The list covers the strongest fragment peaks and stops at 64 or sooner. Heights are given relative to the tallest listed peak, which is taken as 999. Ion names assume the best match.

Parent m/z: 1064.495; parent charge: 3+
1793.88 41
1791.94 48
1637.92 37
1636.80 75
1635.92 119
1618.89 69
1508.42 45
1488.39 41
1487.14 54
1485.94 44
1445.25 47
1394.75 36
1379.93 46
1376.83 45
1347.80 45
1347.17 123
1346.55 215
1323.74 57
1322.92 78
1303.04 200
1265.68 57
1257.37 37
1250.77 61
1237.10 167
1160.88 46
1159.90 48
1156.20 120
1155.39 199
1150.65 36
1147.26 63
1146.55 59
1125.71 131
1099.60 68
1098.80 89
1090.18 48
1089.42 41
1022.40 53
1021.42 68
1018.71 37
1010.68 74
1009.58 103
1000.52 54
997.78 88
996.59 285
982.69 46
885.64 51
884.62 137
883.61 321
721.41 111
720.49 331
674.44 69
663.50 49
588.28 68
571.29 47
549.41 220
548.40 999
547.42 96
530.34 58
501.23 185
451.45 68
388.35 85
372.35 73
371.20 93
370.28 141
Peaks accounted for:
451.45 y1 +K(itraq8)
548.40 y2 +P
663.50 y3 +D
720.49 y4 +G
883.61 y5 +Y
996.59 y6 +L
1125.71 y7 +E
1159.90 y16++
1303.04 y19++ +GND
1346.55 y20++ +S
388.35 b4
501.23 b5 +L
588.28 b6 +S
1394.75 b13
1635.92 b15 +QL
1791.94 b16 +R
1098.80 b19++ +M(ox)QE
1155.39 b20++ +L
1322.92 b23++ +YGD
530.34 y2-H2O
370.28 b4-H2O
571.29 b6-NH3
549.41 y2 isotope
721.41 y4 isotope
884.62 y5 isotope
997.78 y6 isotope
1636.80 b15 isotope
Rank 1: (ac)-SGSNLSGNDEFDEQLRM(ox)QELYGDPK(itraq8) [99%]
Modified residues: acetylation on the N-terminus, oxidation on M17 and an iTRAQ 8-plex tag on K25
Monoisotopic mass: 3190.4668 Da
Matched intensity: 66%
Bond coverage: 14 of 24
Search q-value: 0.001
Protein: 17S U2 SnRNP complex component HTATSF1 (Htatsf1, A6KSQ2)
Residues: 2-26
Residues whose order the peaks leave open: S1-N4, G7-D9, E10-E13, Q14-L15, M17-Q18

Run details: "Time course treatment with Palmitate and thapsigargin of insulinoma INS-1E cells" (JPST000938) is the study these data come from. The specimen is from Rattus rattus. Experimental condition: material: INS-1E insulinoma cells; strain: INS-1E. Protein digestion was performed with trypsin. Data were collected with CID fragmentation on LTQ Orbitrap Velos. Fragments were measured at unit resolution, so match them within 0.5 m/z.